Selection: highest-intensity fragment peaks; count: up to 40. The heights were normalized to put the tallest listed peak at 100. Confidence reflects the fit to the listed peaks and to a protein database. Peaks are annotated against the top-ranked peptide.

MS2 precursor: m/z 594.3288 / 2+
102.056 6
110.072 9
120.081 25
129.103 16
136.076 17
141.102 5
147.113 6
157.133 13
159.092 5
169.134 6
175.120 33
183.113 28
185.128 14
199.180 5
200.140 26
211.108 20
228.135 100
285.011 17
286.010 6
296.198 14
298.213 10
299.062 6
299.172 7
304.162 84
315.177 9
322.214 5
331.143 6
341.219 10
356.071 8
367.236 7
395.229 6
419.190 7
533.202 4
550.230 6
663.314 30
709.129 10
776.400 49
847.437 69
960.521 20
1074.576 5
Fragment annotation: {"175.120": "y1 +R", "304.162": "y2 +E", "419.190": "y3 +D", "550.230": "y4 +M", "663.314": "y5 +L", "776.400": "y6 +L", "847.437": "y7 +A", "960.521": "y8 +I", "228.135": "b2 +LN", "341.219": "b3 +I", "533.202": "y4-NH3", "211.108": "b2-NH3", "395.229": "b4-NH3", "200.140": "a2", "157.133": "internal-IA-CO", "185.128": "internal-IA", "298.213": "internal-IAL", "299.172": "internal-NIA", "102.056": "imm E"}
Sequence: LNIALLMDER (99%)
Modifications: none
Chemical formula: C51H90N14O16S
Monoisotopic mass: 1186.6380 Da
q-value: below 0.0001
Protein match: Tetratricopeptide repeat protein (HMPREF9195_01247, A0AA87NM60)
Protein positions: 123-132
Neutral mass: 1186.643 Da

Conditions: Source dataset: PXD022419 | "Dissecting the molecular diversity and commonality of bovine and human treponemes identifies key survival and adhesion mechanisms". The sample: material: cell pellet. The protease here was trypsin. Instrument | Q Exactive.